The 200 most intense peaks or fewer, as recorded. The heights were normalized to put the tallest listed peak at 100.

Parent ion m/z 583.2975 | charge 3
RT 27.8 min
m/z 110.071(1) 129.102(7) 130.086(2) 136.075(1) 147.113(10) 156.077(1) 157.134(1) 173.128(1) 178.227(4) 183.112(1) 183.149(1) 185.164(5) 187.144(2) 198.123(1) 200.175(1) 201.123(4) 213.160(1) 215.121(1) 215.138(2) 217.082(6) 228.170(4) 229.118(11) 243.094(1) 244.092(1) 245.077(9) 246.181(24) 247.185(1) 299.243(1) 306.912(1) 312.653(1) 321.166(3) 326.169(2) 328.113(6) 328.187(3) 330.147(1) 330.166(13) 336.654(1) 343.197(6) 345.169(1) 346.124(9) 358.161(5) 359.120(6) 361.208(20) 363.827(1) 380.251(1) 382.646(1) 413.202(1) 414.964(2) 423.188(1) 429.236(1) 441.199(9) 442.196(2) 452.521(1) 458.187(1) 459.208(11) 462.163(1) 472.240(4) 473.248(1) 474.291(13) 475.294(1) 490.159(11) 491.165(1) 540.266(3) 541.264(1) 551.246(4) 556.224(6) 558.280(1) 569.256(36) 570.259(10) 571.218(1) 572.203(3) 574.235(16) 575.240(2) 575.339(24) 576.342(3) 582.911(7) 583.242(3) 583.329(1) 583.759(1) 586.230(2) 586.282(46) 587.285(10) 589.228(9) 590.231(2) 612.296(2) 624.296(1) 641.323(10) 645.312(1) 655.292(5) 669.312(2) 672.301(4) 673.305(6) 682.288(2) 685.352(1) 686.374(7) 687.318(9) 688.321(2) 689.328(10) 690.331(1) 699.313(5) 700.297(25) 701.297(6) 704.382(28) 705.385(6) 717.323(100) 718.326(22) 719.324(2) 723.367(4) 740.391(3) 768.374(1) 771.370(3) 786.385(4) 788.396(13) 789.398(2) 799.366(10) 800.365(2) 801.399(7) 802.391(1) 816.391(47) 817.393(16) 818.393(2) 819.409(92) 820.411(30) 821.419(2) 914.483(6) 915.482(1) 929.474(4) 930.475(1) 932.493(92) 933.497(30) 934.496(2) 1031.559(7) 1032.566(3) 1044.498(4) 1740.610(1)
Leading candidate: KVDENMVIDETLDVK
Certainty: 99%
Alternatives: -
Calculated monoisotopic mass: 1746.8710 Da
Precursor error: -0.2 ppm
Backbone bonds with an ion: 13 of 14
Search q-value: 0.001
Neutral mass: 1746.871 Da
Cleavage: one end was not made by the enzyme
Residues the ladder does not order: K1-V2
Fragment annotation: 129.10 = y1-H2O, 130.09 = y1-NH3, 147.11 = y1, 185.16 = int VI-CO, 187.14 = int TL-CO, 200.18 = a2, 201.12 = int ID-CO, 213.16 = int VI, 215.14 = int TL, 217.08 = int DE-CO, 228.17 = b2, 229.12 = int ID, 244.09 = int EN, 245.08 = int DE, 246.18 = y2, 247.19 = y2 isotope, 326.17 = b3-NH3, 328.11 = int DET-H2O, 328.19 = int VID, 330.17 = int TLD, 343.20 = b3, 346.12 = int DET, 358.16 = int IDE, 359.12 = int DEN, 361.21 = y3, 429.24 = int TLDV, 458.19 = int VDEN, 459.21 = int IDET, 472.24 = b4, 473.25 = b4 isotope, 474.29 = y4, 475.29 = y4 isotope, 490.16 = int DENM, 491.17 = int DENM isotope, 569.26 = b5-NH3, 570.26 = b5-NH3 isotope, 575.34 = y5, 576.34 = y5 isotope, 586.28 = b5, 587.29 = b5 isotope, 686.37 = y6-H2O, 689.33 = a6, 690.33 = a6 isotope, 699.31 = b6-H2O, 700.30 = b6-NH3, 701.30 = b6-NH3 isotope, 704.38 = y6, 705.39 = y6 isotope, 717.32 = b6, 718.33 = b6 isotope, 719.32 = b6 2nd isotope, 788.40 = a7, 789.40 = a7 isotope, 799.37 = b7-NH3, 800.37 = b7-NH3 isotope, 816.39 = b7, 817.39 = b7 isotope, 818.39 = b7 2nd isotope, 819.41 = y7, 820.41 = y7 isotope, 821.42 = y7 2nd isotope, 914.48 = y8-H2O, 915.48 = y8-H2O isotope, 929.47 = b8, 930.48 = b8 isotope, 932.49 = y8, 933.50 = y8 isotope, 934.50 = y8 2nd isotope, 1031.56 = y9, 1032.57 = y9 isotope, 1044.50 = b9

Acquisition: Sample origin: Homo sapiens. Experimental condition: material: EGFR immunoprecipitate from colorectal cancer cells (in-gel digest); extract: EGFR immunoprecipitation, ~170 kDa gel band. Protease: trypsin. Fragment spectra were generated by HCD and measured on Orbitrap Fusion.